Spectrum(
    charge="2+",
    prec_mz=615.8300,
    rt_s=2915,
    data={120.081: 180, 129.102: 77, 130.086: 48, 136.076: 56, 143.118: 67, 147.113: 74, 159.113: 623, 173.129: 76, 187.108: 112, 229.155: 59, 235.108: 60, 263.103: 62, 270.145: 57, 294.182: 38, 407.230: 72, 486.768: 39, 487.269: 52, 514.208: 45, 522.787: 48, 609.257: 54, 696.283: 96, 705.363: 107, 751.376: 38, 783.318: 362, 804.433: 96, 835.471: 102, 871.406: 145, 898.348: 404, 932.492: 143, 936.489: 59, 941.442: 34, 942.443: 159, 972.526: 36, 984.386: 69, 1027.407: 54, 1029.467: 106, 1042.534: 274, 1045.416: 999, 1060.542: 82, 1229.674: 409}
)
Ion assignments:
147.113: y1 +K
705.363: y6
804.433: y7 +V
932.492: y8 +Q
1060.542: y9 +Q
129.102: y1-H2O
130.086: y1-NH3
1042.534: y9-H2O
143.118: a2
Proposed sequence: AVQQVNAMIEK [near certain, 99%]
Modified residues: none | Elemental formula: C52H91N15O17S | Monoisotopic mass: 1229.6438 Da | Explained intensity: 17% | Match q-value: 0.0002 | Protein match: Deoxyhypusine synthase (DHPS, P49366) | Taxon: Homo sapiens | Observed mass: 1229.645 Da | Order taken from the database: A1-V2, N6-E10
Likely also present: SVFDSSSDMEK [z=2] - b2 187.108, y5 609.257, y7 783.318, y8 898.348, y9 1045.416

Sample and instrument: The sample is from Homo sapiens. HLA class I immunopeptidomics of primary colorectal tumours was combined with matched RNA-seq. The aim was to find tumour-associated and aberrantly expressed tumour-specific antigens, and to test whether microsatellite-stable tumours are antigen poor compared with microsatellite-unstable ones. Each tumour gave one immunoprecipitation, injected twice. Conditions of this sample: material: primary tumor tissue (colon); clinical group: colorectal adenocarcinoma; extract: HLA class I peptides (W6/32 immunoprecipitation). Protease: none. The data come from Orbitrap Ascend.